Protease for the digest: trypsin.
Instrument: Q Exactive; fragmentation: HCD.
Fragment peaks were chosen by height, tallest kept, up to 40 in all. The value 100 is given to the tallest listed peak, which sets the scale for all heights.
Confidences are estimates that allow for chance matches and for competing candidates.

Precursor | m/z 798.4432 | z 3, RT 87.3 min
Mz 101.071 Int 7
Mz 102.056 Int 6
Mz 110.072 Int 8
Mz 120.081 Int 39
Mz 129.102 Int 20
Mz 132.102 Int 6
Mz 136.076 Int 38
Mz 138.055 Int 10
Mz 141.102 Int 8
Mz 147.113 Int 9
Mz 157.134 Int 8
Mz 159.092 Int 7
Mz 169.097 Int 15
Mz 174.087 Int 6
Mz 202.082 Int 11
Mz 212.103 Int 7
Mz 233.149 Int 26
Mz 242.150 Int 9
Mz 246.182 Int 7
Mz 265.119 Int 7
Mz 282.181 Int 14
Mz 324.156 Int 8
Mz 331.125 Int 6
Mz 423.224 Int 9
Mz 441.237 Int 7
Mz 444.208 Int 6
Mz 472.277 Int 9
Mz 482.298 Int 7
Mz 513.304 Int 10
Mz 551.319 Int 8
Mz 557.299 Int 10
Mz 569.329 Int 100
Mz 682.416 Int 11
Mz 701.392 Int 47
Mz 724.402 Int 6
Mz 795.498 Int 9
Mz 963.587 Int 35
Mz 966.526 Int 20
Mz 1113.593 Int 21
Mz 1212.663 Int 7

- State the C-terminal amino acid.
  K = lysine.

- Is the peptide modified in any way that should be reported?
  Yep: oxidation on M13.

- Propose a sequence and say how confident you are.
  1. KLVGDPNLEFVAM[Oxidation]PALLPPEVK (99%)

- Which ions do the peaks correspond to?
  y5 = 569.329, imm(F) = 120.081, y9 = 963.587, b10 = 1113.593, y1-18 = 129.102, b9 = 966.526, internal-PA = 169.097, internal-PAL = 282.181, y6 = 682.416, b5 = 513.304, b10^2+ = 557.299, internal-PPEV = 423.224, y7 = 795.498, y1 = 147.113, y4 = 472.277, y5-18 = 551.319, internal-PPE = 324.156, internal-PA-28 = 141.102, y9^2+ = 482.298, internal-PN = 212.103, y2 = 246.182, b11 = 1212.663, imm(E) = 102.056, b7 = 724.402

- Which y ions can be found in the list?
  y1, y2, y4, y5, y6, y7 and y9.